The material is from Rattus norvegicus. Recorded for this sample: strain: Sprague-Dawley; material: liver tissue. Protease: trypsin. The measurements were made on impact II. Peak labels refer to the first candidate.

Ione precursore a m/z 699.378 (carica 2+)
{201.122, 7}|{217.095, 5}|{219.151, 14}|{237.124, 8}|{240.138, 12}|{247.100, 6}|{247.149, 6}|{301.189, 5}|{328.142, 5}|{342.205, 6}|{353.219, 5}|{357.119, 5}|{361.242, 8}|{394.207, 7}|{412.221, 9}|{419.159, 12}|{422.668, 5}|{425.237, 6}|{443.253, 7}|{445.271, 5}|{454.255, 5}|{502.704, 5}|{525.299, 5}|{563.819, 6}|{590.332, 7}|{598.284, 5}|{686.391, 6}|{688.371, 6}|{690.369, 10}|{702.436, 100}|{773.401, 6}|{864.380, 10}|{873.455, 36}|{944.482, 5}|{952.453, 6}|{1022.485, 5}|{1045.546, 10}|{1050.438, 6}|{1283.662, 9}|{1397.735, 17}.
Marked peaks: 873.455 -> y9, 944.482 -> y10, 1045.546 -> y11, 353.219 -> b4, 525.299 -> b6, 690.369 -> prec-H2O^2
Interpretation: LPAATAPAGPASFAR
Match confidence: 0.60
Precursor neutral mass: 1396.741 Da